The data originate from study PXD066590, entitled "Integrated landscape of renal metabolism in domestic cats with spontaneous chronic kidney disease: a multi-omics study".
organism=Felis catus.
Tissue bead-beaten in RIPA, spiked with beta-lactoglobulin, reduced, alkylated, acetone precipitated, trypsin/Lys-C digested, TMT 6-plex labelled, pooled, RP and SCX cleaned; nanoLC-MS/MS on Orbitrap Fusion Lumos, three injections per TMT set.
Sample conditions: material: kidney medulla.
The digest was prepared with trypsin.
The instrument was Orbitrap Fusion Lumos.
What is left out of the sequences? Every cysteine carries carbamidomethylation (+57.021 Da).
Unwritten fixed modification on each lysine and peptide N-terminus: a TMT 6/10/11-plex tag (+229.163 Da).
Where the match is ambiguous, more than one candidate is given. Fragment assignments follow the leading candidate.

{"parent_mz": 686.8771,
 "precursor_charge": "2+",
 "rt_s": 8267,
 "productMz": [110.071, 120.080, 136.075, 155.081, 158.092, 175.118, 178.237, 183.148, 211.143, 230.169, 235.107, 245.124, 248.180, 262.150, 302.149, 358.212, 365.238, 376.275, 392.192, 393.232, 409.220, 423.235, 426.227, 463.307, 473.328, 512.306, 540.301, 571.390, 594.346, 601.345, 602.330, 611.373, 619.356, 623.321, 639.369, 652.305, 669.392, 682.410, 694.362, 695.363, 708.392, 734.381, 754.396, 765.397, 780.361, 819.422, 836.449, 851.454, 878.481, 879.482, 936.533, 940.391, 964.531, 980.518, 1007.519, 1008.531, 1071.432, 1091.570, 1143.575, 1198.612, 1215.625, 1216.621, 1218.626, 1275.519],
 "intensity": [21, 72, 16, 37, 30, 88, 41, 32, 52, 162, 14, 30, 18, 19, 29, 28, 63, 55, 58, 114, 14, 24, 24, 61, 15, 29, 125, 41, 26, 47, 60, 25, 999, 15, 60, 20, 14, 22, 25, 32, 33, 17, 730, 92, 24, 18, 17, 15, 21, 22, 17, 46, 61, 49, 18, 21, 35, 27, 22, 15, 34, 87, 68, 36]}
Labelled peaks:
m/z 619.356: y5
m/z 754.396: b4
m/z 230.169: whole tag
m/z 540.301: b2
m/z 393.232: b1
m/z 175.118: y1
m/z 120.080: imm. F
m/z 365.238: a1
m/z 964.531: b6
m/z 639.369: b3
m/z 602.330: y5-17
m/z 392.192: y3-17
m/z 211.143: internal PL
m/z 980.518: y8
m/z 601.345: y5-18
m/z 183.148: internal PL-28
m/z 245.124: y2-17
m/z 158.092: y1-17
m/z 512.306: a2
m/z 358.212: internal PLF
m/z 611.373: a3
m/z 262.150: y2
m/z 936.533: a6
m/z 734.381: y6
m/z 136.075: imm. Y
m/z 851.454: b5
m/z 235.107: internal FS
m/z 409.220: y3
Matches:
1. YFVDPLFSR [0.99]
Elemental formula: C64[13C]4H98N13[15N]O16
Calculated mass: 1371.7390 Da
Mass error: +0.5 ppm
Intensity explained: 72%
Cleavages seen: 8 of 8
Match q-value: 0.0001
Protein: NADP-dependent oxidoreductase domain-containing protein (AKR1C3, A0ABI7XTY8)
Observed mass: 1371.740 Da